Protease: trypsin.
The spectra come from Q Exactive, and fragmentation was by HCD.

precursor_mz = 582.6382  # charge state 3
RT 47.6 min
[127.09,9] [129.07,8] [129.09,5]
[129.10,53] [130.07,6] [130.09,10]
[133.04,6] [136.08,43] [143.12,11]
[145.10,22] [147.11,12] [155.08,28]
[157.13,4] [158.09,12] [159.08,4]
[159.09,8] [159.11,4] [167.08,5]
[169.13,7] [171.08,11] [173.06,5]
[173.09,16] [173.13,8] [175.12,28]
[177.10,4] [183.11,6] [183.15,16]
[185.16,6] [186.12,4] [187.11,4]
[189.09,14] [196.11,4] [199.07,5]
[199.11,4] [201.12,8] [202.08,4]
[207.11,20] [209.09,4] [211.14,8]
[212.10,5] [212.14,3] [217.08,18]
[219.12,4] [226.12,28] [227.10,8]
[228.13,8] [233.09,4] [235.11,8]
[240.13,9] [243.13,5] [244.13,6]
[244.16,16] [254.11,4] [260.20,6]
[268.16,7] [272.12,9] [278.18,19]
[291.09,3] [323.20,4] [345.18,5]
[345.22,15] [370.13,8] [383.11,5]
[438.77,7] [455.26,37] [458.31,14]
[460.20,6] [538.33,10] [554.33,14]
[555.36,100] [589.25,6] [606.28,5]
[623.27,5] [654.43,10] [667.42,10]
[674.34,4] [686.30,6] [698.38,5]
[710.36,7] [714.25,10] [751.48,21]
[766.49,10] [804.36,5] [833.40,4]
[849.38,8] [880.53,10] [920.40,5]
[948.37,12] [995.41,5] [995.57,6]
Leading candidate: ATAYSEKDEPVPLGLR
Assignment confidence: 99%
Alternatives: -
Modified residues: none
Molecular formula: C77H124N20O26
Calculated mass: 1744.8996 Da
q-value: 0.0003
Peaks accounted for: 136.08 imm(Y), 145.10 a2, 155.08 b2-H2O, 158.09 y1-NH3, 173.09 b2, 175.12 y1, 183.15 internal PL-CO, 189.09 internal SE-CO, 199.07 internal SE-H2O, 199.11 internal EP-CO, 207.11 internal AY-CO, 211.14 internal PL, 217.08 internal SE, 226.12 b3-H2O, 227.10 internal EP, 235.11 internal AY, 244.13 b3, 268.16 internal PLG, 278.18 y5^2, 345.22 y3, 458.31 y4, 460.20 internal SEKD, 538.33 y5-NH3, 555.36 y5, 623.27 b6, 654.43 y6, 751.48 y7, 849.38 b8-NH3, 880.53 y8, 995.41 b9